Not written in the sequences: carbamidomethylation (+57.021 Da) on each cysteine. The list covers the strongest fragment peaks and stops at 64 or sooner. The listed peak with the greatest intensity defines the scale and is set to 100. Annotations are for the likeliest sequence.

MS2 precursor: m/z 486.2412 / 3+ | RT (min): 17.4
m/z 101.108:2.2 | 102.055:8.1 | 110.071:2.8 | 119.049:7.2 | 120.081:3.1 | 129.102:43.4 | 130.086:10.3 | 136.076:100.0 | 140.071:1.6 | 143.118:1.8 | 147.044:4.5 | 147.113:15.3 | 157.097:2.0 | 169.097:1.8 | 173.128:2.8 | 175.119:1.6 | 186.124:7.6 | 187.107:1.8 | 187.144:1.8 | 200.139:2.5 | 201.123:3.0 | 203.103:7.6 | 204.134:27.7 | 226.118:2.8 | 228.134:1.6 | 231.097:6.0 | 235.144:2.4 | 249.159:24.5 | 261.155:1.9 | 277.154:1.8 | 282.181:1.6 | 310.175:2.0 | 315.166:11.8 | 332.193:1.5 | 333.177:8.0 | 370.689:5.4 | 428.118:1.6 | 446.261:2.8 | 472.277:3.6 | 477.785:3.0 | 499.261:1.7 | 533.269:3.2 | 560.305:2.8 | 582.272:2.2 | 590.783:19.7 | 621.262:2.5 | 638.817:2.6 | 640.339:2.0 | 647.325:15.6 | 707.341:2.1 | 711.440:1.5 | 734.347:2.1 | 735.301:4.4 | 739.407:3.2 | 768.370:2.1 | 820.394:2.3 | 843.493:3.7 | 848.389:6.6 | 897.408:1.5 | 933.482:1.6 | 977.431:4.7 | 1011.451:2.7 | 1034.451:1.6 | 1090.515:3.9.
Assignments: K immonium = 101.108, E immonium = 102.055, y1-H2O = 129.102, y1-NH3 = 130.086, Y immonium = 136.076, y1 = 147.113, y2-H2O = 186.124, y2-NH3 = 187.107, int(NI-CO) = 200.139, y2 = 204.134, int(NI) = 228.134, a2 = 249.159, b2 = 277.154, y3-H2O = 315.166, y3 = 333.177, y4 = 446.261, y9++ = 533.269, y5 = 560.305, y10-NH3++ = 582.272, y10++ = 590.783, y11-NH3++ = 638.817, y11++ = 647.325, b6 = 768.370, b7 = 897.408, b8 = 1011.451
Candidates:
1. YIDRGYENIEGK (prob. 99%)
PTMs: none
Molecular formula: C64H97N17O22
Calculated monoisotopic mass: 1455.6994 Da
Cleavages seen: 9 of 11
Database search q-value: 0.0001
Observed mass: 1455.702 Da

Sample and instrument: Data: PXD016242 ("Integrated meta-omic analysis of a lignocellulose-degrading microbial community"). Conditions of this sample: organism: SEM1b microbial consortium (Ruminiclostridium thermocellum, Coprothermobacter proteolyticus, Methanothermobacter thermautotrophicus and others); material: cells from culture; medium: spruce cellulose medium; time: 23 h. Proteolysis was carried out with trypsin. MS2 spectra: HCD, acquired on Q Exactive.